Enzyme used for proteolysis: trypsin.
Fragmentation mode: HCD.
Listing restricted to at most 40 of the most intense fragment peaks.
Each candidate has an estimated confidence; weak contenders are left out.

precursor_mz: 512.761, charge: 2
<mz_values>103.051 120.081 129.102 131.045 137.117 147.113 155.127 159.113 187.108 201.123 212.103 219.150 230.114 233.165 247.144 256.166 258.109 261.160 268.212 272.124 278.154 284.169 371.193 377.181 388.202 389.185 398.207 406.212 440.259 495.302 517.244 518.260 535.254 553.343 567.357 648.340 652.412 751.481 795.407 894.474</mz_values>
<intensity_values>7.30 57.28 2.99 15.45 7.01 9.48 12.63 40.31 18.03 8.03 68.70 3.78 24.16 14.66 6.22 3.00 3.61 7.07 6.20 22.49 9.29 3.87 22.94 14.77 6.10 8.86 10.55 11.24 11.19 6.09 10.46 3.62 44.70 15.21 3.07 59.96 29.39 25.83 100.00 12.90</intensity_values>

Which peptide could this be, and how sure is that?
[Carbamyl]-SVFLEQMK [0.99]

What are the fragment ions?
m/z 103.051: a1
m/z 120.081: imm F
m/z 129.102: y1-H2O
m/z 131.045: b1
m/z 147.113: y1
m/z 212.103: b2-H2O
m/z 219.150: int VF-CO
m/z 230.114: b2
m/z 233.165: int FL-CO
m/z 247.144: int VF
m/z 258.109: int EQ
m/z 261.160: int FL
m/z 278.154: y2
m/z 371.193: int LEQ
m/z 377.181: b3
m/z 388.202: y3-H2O
m/z 389.185: y3-NH3
m/z 398.207: y6^2
m/z 406.212: y3
m/z 517.244: y4-H2O
m/z 518.260: int FLEQ
m/z 535.254: y4
m/z 648.340: y5
m/z 795.407: y6
m/z 894.474: y7

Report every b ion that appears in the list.
b1, b2 and b3.

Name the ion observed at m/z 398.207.
The peak at m/z 398.207 is y6^2: the last 6 residues (FLEQMK), charge 2+.